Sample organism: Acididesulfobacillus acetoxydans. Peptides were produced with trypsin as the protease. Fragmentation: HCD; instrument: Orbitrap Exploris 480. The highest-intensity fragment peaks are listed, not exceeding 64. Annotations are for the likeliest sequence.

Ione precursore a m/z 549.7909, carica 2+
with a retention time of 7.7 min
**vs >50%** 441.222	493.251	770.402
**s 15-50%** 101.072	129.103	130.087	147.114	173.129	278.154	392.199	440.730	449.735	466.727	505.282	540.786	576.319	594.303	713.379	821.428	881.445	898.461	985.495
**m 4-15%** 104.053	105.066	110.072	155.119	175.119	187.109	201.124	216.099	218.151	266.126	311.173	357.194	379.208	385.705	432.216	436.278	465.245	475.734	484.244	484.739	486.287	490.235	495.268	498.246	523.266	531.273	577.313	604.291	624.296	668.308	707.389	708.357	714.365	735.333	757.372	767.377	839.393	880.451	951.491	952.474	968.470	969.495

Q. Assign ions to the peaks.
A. 147.114: y1 +K; 278.154: y2 +M; 392.199: y3 +N; 505.282: y4 +L; 576.319: y5 +A; 713.379: y6 +H; 357.194: y6 2+; 770.402: y7 +G; 385.705: y7 2+; 898.461: y8 +Q; 449.735: y8 2+; 985.495: y9 +S; 493.251: y9 2+; 201.124: b2 +LS; 523.266: b5 +QGH; 594.303: b6 +A; 707.389: b7 +L; 821.428: b8 +N; 952.474: b9 +M; 129.103: y1-H2O; 130.087: y1-NH3; 441.222: y8-NH3 2+; 968.470: y9-NH3; 484.244: y9-H2O 2+; 484.739: y9-NH3 2+; 311.173: b3-H2O; 173.129: a2; 495.268: a5; 540.786: precursor-H2O 2+; 216.099: int. SQ; 266.126: int. GHA; 101.072: Q immonium; 104.053: M immonium; 110.072: H immonium

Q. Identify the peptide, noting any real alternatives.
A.
#1 LSQGHALNMK: 99%

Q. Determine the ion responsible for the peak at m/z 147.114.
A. m/z 147.114 is labelled y1, which refers to the last residue (K), charge 1+.

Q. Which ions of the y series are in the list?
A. y1, y2, y3, y4, y5, y6, y7, y8 and y9.